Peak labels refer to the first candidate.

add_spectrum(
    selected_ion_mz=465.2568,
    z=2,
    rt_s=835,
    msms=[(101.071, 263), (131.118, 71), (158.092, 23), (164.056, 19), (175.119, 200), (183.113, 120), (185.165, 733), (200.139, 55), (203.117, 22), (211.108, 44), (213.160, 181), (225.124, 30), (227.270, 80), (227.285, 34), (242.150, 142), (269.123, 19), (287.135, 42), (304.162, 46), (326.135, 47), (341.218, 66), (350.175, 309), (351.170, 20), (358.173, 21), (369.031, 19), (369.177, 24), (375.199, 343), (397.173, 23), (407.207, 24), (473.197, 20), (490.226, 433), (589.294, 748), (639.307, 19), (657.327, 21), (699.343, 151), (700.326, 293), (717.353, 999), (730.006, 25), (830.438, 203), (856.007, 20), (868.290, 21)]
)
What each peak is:
175.119	y1 +R
304.162	y2 +E
375.199	y3 +A
490.226	y4 +D
589.294	y5 +V
717.353	y6 +Q
830.438	y7 +L
213.160	b2 +VL
341.218	b3 +Q
158.092	y1-NH3
287.135	y2-NH3
358.173	y3-NH3
473.197	y4-NH3
699.343	y6-H2O
700.326	y6-NH3
350.175	y6-H2O++
407.207	y7-NH3++
185.165	a2
242.150	internal LQ
101.071	Q immonium
Candidate peptides:
1. VLQVDAER, confident, 99%
Modified residues: none; Calculated mass: 928.4978 Da; Measured neutral mass: 928.499 Da; Specificity: one end was not made by the enzyme; Order taken from the database: none

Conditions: Digestion enzyme: trypsin. Tandem mass spectra were obtained by HCD.